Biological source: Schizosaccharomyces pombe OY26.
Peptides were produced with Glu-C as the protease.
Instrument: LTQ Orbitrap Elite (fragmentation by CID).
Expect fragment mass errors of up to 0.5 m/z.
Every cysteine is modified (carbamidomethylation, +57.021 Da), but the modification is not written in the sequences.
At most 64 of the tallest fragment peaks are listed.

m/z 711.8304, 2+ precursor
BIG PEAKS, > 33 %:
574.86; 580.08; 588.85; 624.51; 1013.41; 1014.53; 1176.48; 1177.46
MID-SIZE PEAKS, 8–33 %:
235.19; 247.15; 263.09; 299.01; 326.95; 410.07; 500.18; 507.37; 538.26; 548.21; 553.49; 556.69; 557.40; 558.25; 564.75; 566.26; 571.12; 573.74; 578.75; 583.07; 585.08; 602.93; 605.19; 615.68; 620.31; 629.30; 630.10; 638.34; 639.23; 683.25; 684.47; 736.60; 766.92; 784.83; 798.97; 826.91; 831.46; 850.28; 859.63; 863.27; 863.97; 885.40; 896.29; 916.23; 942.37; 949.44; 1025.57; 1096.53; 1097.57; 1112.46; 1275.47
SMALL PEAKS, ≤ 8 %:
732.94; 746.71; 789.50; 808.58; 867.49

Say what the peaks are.
- y2, 247.15
- a2, 299.01
- b2, 326.95
- y3, 410.07
- b9(2+), 507.37
- y5, 538.26
- b10(2+), 588.85
- b11(2+), 638.34
- b5, 683.25
- b7-18, 867.49
- b7, 885.40
- y8, 896.29
- b8, 942.37
- b9, 1013.41
- b9+i, 1014.53
- y9, 1025.57
- y10, 1096.53
- y10+i, 1097.57
- b10, 1176.48
- b10+i, 1177.46
- b11, 1275.47

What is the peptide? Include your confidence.
YYAERTTGAYVE (99%)

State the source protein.
Putative alpha,alpha-trehalose-phosphate synthase [UDP-forming] 106 kDa subunit (SPAC2E11.16c, O14081), residues 796 to 807.

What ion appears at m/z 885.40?
m/z 885.40, ion b7, the first 7 residues (YYAERTT), charge 1+.